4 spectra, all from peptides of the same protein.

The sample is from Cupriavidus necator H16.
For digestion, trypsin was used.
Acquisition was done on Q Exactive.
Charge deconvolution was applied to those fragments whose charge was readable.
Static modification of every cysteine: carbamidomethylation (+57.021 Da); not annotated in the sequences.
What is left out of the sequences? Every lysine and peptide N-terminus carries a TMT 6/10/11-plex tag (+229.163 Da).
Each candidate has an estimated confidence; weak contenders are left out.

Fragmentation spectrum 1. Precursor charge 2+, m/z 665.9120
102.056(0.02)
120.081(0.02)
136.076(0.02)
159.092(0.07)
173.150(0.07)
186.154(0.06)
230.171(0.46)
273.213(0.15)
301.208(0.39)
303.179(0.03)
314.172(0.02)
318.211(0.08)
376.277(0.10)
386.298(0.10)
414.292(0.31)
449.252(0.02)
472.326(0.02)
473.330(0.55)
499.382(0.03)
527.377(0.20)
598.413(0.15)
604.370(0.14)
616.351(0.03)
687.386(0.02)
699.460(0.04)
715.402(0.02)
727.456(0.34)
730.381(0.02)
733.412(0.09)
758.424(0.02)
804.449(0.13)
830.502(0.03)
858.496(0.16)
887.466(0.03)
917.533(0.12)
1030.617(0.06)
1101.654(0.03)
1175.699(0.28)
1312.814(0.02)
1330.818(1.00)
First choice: AILAEMPK
Confidence: 0.99
Lower-ranked matches: none in contention
Explained peaks: Imm-E (102.056), intact tag (230.171), a1 (273.213), b1 (301.208), int LAE (314.172), y1 (376.277), a2 (386.298), b2 (414.292), y2 (473.330), a3 (499.382), b3 (527.377), b4 (598.413), y3 (604.370), a5 (699.460), y4-H2O (715.402), b5 (727.456), y4 (733.412), y5 (804.449), a6 (830.502), b6 (858.496), y6 (917.533), y7 (1030.617), prec (1330.818)

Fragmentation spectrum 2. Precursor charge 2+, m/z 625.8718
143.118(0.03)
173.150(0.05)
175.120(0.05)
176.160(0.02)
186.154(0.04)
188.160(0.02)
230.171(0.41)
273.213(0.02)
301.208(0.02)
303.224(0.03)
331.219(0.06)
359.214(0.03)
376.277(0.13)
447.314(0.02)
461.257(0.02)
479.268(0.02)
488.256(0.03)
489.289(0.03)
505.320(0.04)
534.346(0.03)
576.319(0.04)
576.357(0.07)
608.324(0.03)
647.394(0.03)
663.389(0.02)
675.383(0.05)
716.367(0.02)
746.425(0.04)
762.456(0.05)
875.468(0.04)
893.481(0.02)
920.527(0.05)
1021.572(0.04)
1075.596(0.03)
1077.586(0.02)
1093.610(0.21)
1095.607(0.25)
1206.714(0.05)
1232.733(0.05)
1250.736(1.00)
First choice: TGTSVAQ[Deamidated]K
Confidence: 0.99
Lower-ranked matches: none in contention
Explained peaks: intact tag (230.171), a1 (303.224), b1 (331.219), y1 (376.277), b3 (489.289), y2 (505.320), b4 (576.319), y3 (576.357), a5 (647.394), b5 (675.383), b6 (746.425), y5 (762.456), b7 (875.468), y7 (920.527), prec (1250.736)

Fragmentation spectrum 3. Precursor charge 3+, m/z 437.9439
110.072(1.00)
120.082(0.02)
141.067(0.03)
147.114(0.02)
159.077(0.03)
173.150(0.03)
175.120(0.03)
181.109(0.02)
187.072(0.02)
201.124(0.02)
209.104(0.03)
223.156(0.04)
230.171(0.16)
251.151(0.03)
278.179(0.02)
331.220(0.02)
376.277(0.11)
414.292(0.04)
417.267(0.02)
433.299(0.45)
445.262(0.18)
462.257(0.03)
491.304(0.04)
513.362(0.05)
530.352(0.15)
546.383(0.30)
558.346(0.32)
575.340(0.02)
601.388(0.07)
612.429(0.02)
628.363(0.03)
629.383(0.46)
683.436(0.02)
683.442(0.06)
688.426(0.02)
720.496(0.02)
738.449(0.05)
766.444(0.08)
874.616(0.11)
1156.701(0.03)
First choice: TGGIAHLGK
Confidence: 0.99
Lower-ranked matches: none in contention
Explained peaks: Imm-H (110.072), int AH-CO (181.109), int AH (209.104), int HL-CO (223.156), intact tag (230.171), int HL (251.151), b1 (331.220), y1 (376.277), a3 (417.267), y2 (433.299), b3 (445.262), y8^2+ (491.304), a4 (530.352), y3 (546.383), b4 (558.346), a5 (601.388), b5 (629.383), y4 (683.442), a6 (738.449), b6 (766.444)

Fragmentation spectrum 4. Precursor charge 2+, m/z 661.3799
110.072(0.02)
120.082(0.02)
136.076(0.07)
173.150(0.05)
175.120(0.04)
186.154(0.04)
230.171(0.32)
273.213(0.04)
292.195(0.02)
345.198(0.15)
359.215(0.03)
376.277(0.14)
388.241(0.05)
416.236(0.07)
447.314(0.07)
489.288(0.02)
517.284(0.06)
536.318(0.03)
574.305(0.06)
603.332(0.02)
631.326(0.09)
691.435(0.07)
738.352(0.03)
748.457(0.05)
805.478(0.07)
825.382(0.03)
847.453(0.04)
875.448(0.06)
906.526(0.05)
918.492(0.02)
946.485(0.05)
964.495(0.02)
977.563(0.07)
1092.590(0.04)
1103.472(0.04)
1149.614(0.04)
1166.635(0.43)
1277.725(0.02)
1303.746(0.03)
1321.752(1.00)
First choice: DATGGPFAK
Confidence: 0.99
Lower-ranked matches: none in contention
Explained peaks: Imm-F (120.082), intact tag (230.171), b1 (345.198), y1 (376.277), a2 (388.241), b2 (416.236), y2 (447.314), y8^2+ (489.288), b3 (517.284), b4 (574.305), a5 (603.332), b5 (631.326), y4 (691.435), y5 (748.457), y6 (805.478), a7 (847.453), b7 (875.448), y7 (906.526), a8 (918.492), b8 (946.485), y8 (977.563), prec (1321.752)

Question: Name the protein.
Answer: ABC-type transporter, periplasmic component: HAAT family (livK2, Q0K7B6).

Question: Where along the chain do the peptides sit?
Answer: TGGIAHLGK (59-67), TGTSVAQK (107-114), DATGGPFAK (253-261), AILAEMPK (352-359).

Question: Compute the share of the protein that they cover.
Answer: That is 34 of 400 residues, so 8%.